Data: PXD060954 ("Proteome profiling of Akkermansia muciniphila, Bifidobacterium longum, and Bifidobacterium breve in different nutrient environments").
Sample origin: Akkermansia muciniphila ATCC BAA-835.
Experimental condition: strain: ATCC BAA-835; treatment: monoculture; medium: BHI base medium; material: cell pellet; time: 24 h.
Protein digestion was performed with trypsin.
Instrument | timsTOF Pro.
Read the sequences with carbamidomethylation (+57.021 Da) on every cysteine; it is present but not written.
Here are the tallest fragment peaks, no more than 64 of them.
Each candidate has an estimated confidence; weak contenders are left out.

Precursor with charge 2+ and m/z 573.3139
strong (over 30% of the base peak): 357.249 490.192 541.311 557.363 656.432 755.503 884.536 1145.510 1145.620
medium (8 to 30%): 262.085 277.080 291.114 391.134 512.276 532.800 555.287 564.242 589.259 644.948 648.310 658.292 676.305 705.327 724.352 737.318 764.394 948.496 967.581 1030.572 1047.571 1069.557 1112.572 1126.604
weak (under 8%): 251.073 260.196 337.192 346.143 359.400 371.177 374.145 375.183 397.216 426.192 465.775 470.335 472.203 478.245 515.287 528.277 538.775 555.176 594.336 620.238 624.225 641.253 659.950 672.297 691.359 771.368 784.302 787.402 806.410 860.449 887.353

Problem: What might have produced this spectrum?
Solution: NM(ox)EVVSIPLK
Assignment confidence: 0.99

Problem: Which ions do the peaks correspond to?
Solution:
260.196	y2
357.249	y3
470.335	y4
557.363	y5
656.432	y6
755.503	y7
884.536	y8
262.085	b2
391.134	b3
490.192	b4
589.259	b5
676.305	b6
967.581	y9-CH4SO
658.292	b6-H2O
771.368	b7-H2O
541.311	precursor-CH4SO²⁺
1145.620	precursor

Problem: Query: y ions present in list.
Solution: y2, y3, y4, y5, y6, y7 and y8.

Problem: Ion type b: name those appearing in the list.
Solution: b2, b3, b4, b5 and b6.

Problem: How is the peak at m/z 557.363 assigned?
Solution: mz=557.363; ion=y5; description=the last 5 residues (SIPLK), charge 1+

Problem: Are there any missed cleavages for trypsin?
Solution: No site was missed.